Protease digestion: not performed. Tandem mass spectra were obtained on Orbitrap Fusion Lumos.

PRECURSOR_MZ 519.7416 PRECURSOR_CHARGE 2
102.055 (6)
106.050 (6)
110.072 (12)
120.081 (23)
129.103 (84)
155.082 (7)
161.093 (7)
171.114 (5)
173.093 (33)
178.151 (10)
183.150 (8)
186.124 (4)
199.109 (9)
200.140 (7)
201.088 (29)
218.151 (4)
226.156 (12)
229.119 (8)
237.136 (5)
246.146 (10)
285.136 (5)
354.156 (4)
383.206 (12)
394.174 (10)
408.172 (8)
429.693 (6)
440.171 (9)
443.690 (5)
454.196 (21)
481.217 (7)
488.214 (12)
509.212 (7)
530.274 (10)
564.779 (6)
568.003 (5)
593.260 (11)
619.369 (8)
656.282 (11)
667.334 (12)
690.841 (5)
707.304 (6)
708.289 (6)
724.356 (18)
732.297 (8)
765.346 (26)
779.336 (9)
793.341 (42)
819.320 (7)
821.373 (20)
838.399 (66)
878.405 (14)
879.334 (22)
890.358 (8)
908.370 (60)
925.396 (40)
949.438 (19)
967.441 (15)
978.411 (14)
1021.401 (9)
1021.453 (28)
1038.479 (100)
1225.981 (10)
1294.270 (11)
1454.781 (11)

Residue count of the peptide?
The peptide has 9 residues.

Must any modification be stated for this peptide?
The answer is no.

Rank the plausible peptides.
AENGHFHNL - secure, 99%

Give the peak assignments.
- y2, 246.146
- y3, 383.206
- y4, 530.274
- y5, 667.334
- y6, 724.356
- y7, 838.399
- y8, 967.441
- b2, 201.088
- b5, 509.212
- b6, 656.282
- b7, 793.341
- b8++, 454.196
- y2-NH3, 229.119
- y7-NH3, 821.373
- y8-H2O, 949.438
- b8-NH3, 890.358
- a2, 173.093
- a5, 481.217
- a7, 765.346
- prec, 1038.479
- E immonium, 102.055
- H immonium, 110.072
- F immonium, 120.081

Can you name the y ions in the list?
y2, y3, y4, y5, y6, y7 and y8.

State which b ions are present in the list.
b2, b5, b6, b7 and b8.

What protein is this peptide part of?
GDNF-inducible zinc finger protein 1 (GZF1, Q9H116), residues 642 to 650.